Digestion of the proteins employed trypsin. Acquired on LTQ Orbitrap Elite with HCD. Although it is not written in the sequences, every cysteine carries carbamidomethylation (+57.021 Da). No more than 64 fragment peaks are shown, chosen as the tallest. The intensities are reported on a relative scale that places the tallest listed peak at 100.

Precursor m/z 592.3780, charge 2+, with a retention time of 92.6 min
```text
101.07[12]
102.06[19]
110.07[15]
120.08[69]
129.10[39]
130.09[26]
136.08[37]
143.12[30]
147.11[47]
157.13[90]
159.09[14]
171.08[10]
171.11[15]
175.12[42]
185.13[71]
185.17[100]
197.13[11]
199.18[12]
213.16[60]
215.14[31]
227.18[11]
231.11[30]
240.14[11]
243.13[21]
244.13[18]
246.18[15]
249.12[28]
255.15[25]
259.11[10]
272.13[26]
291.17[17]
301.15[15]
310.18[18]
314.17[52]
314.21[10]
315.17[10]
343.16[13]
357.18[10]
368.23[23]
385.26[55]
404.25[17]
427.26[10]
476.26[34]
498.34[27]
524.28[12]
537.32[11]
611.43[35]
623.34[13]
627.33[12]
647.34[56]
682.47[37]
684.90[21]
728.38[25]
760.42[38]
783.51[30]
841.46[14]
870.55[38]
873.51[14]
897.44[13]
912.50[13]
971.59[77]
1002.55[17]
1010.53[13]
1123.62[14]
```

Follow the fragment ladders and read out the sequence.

At charge 2+, a precursor m/z of 592.3780 gives a neutral mass of 1182.741 Da.

The y ladder begins at 19.018 (water plus a proton) and is read from the C-terminus:
y1 175.12: +156.10 = R
y3 385.26: +210.14 = a gap, perhaps L/I + P
y4 498.34: +113.08 = L/I
y5 611.43: +113.09 = L/I
y6 682.47: +71.04 = A
y7 783.51: +101.04 = T
y8 870.55: +87.04 = S
y9 971.59: +101.04 = T
Gap from the last y ion to MH+: 212.16 = a gap, perhaps L/I + V

b series from the N-terminal end, starting value H+ (1.007):
b2 213.16: +212.15 = a gap, perhaps L/I + V
b3 314.21: +101.05 = T

From these steps alone: <gap 212.15>TSTALL<gap 210.14>R. Leu and Ile weigh the same, so both are written L.

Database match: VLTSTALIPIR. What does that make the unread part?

212.15 Da is VL, whose residues add up to 212.152.
210.14 Da is PI, whose residues add up to 210.137.
Whole peptide: calculated 1182.734 Da, measured 1182.741.

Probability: 99%
Interpreted peaks: {"y1": 175.12, "a2": 185.17, "b2": 213.16, "b3": 314.21, "y3-NH3": 368.23, "y3": 385.26, "y8-NH3(2+)": 427.26, "y4": 498.34, "y5": 611.43, "y6": 682.47, "y7": 783.51, "y8": 870.55, "y9": 971.59}